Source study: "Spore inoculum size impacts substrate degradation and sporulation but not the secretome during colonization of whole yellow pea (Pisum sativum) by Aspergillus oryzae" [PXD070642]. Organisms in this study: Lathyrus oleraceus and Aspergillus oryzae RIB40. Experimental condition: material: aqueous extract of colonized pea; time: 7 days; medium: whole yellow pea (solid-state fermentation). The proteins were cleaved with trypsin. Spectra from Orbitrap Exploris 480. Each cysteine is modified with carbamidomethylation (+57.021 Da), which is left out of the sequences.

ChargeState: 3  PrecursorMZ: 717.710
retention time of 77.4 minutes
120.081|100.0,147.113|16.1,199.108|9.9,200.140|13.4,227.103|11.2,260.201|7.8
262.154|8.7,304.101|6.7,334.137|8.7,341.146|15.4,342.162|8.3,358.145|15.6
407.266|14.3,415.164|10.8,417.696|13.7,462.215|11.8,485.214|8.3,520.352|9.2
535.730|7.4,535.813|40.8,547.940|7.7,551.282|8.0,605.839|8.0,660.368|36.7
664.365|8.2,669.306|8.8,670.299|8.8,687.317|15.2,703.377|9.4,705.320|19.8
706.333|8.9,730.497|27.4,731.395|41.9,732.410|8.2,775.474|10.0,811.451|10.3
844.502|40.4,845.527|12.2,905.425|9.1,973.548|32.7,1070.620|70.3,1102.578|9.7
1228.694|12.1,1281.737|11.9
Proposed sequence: QVM(ox)GATTFAGTPENPILFLK
Match confidence: highly likely
PTMs: oxidation on M3
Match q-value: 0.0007
Source protein: DNA, SC003 (AO090003000638, Q2UKW9)
Position in protein: 366-385
Observed mass: 2150.108 Da
Order taken from the database: Q1-T7, F8-A9, G10-T11, P12-N14, P15-I16
Matched peaks:
120.081|100.0 = imm. F,147.113|16.1 = y1,199.108|9.9 = int(TP),200.140|13.4 = a2,227.103|11.2 = int(PE),260.201|7.8 = y2
262.154|8.7 = ?,304.101|6.7 = ?,334.137|8.7 = ?,341.146|15.4 = int(PEN),342.162|8.3 = ?,358.145|15.6 = b3-NH3
407.266|14.3 = y3,415.164|10.8 = b4-NH3,417.696|13.7 = ?,462.215|11.8 = ?,485.214|8.3 = b5-H2O,520.352|9.2 = y4
535.730|7.4 = ?,535.813|40.8 = y9^2,547.940|7.7 = ?,551.282|8.0 = int(PENPI),605.839|8.0 = y11-H2O^2,660.368|36.7 = ?
664.365|8.2 = int(PENPIL),669.306|8.8 = ?,670.299|8.8 = ?,687.317|15.2 = b7-H2O,703.377|9.4 = ?,705.320|19.8 = b7
706.333|8.9 = ?,730.497|27.4 = y6,731.395|41.9 = ?,732.410|8.2 = ?,775.474|10.0 = ?,811.451|10.3 = ?
844.502|40.4 = ?,845.527|12.2 = ?,905.425|9.1 = b9-H2O,973.548|32.7 = ?,1070.620|70.3 = y9,1102.578|9.7 = ?
1228.694|12.1 = y11,1281.737|11.9 = y12-H2O